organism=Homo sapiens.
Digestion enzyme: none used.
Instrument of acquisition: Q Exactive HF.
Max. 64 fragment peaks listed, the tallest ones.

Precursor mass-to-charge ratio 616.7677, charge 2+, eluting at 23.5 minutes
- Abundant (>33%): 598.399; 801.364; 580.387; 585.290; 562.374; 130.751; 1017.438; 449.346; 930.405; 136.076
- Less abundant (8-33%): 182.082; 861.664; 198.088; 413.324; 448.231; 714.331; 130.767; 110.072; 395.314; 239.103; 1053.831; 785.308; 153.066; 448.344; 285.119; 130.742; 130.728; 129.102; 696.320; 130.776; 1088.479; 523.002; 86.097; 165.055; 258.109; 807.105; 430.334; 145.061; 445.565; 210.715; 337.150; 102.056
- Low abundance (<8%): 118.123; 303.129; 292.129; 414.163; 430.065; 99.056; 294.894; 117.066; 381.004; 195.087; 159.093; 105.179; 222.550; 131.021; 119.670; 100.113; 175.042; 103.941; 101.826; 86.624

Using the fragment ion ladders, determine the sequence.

The precursor has m/z 616.7677 and charge 2+, which gives a neutral mass of 1231.521 Da.

y series, reading in from the C-terminus, initial value water plus a proton (19.018):
y2 292.129: +273.111 = a mass that would fit S + W
y3 448.231: +156.102 = R
y4 585.290: +137.059 = H
y5 714.331: +129.041 = E
y6 801.364: +87.033 = S
y7 930.405: +129.041 = E
y8 1017.438: +87.033 = S
y9 1088.479: +71.041 = A
From the last y ion to the intact peptide (MH+): 144.05 = a mass that would fit G + S

b ladder (N-terminus first), start = proton (1.007):
b2 145.061: +144.054 = a mass that would fit G + S
b4 303.129: +158.068 = a mass that would fit A + S, or G + T
b? 785.308: +482.179 = a stretch of undetermined residues
From the last b ion to the whole peptide (MH+, less water): 429.21 = a stretch of undetermined residues

Sequence with mass gaps: <gap 144.054>ASESEHR<gap 273.111>.

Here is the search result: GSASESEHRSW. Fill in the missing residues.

- GS: calculated 144.053, observed 144.054
- SW: calculated 273.111, observed 273.111
Whole peptide: calculated 1231.522 Da, measured 1231.521.

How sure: 99%
Assignments: y_2 (292.129) | y_3 (448.231) | y_4 (585.290) | y_5 (714.331) | y_6 (801.364) | y_7 (930.405) | y_8 (1017.438) | y_9 (1088.479) | b_2 (145.061) | b_4 (303.129) | b_8 (785.308) | y_5-H2O (696.320) | b_3-H2O (198.088) | b_4-H2O (285.119) | b_5-H2O (414.163) | a_2 (117.066) | imm. E (102.056) | imm. H (110.072) | imm. W (159.093)